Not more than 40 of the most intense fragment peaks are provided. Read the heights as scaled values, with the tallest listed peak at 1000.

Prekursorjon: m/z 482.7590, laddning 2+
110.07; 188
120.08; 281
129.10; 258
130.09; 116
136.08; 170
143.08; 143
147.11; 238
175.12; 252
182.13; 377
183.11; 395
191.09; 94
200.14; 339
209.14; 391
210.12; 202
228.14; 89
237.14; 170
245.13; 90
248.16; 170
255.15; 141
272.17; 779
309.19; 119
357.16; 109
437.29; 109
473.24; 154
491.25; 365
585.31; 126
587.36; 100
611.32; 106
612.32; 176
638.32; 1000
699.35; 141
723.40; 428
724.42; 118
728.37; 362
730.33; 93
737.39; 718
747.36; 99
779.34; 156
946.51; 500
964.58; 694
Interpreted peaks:
immonium F	120.08
y1-H2O	129.10
y1-NH3	130.09
y1	147.11
a2	200.14
b2-H2O	210.12
b2	228.14
y2	248.16
b3-H2O	309.19
y4-H2O	473.24
y4	491.25
b5-H2O	585.31
y5	638.32
b6-H2O	699.35
y6	737.39
Putative peptide: QVVFENTK (0.99)
Molecular formula: C43H69N11O14; Calculated mass: 963.5025 Da; Explained intensity: 41%; Bonds covered: 5 of 7; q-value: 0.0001; Source protein: Uncharacterized protein (g.34698, A0A1B6GLX9); Protein positions: 51-58; Order taken from the database: Q1-V2, E5-N6

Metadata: Experimental condition: organism: Cuerna striata; material: spermatostyles (pooled from several males); extract: SDS-PAGE gel slice, in-gel tryptic digest; fraction: gel slice 2. For digestion, trypsin was used. The measurements were made on Orbitrap Fusion Lumos.